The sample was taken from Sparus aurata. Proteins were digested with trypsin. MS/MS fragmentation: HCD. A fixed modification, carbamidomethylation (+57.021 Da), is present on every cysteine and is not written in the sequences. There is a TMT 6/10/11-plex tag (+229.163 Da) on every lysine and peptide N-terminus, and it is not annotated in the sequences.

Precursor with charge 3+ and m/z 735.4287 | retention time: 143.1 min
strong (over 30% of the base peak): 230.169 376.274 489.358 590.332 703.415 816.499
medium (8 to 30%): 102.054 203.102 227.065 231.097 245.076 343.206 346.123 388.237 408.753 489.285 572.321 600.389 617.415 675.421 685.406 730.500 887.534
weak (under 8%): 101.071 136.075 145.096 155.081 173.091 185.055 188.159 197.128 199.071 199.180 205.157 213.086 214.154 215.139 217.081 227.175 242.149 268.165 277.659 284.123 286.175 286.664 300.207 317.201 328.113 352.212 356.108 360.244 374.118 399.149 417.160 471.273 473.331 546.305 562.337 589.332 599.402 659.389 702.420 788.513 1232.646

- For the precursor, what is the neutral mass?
  2203.264 Da, found by subtracting 1.00728 from the m/z and multiplying the difference by 3.

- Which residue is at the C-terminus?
  K (lysine).

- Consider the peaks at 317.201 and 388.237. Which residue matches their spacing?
  Gap 71.036: alanine (A), residue mass 71.037.

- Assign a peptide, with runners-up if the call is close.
  SATTLLATEDEILQLK
ID confidence: 99%
Other candidates: -

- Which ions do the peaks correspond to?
  y1 = 376.27, y2 = 489.36, y3 = 617.42, y4 = 730.50, b1 = 317.20, b2 = 388.24, b3 = 489.29, b4 = 590.33, b5 = 703.42, b6 = 816.50, b7 = 887.53, b10 = 1232.65, y3-H2O = 599.40, y3-NH3 = 600.39, b3-H2O = 471.27, b4-H2O = 572.32, b5-H2O = 685.41, a2 = 360.24, a4 = 562.34, a5 = 675.42, a6 = 788.51, int AT-CO = 145.10, int AT-H2O = 155.08, int AT = 173.09, int TL-H2O = 197.13, int LL-CO = 199.18, int TT = 203.10, int TE-H2O = 213.09, int LQ-CO = 214.15, int TL = 215.14, int ED-CO = 217.08, int ED-H2O = 227.07, int LL = 227.18, int TE = 231.10, int LQ = 242.15, int ED = 245.08, int LAT-H2O = 268.17, int LAT = 286.18, int TED-H2O = 328.11, int TED = 346.12, int EDE-H2O = 356.11, int EDE = 374.12, int ATED = 417.16, Imm-Q = 101.07, Imm-E = 102.05, cleaved tag = 230.17

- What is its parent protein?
  Mitochondria-eating protein (SPATA18, A0A671YB77), residues 158 to 173.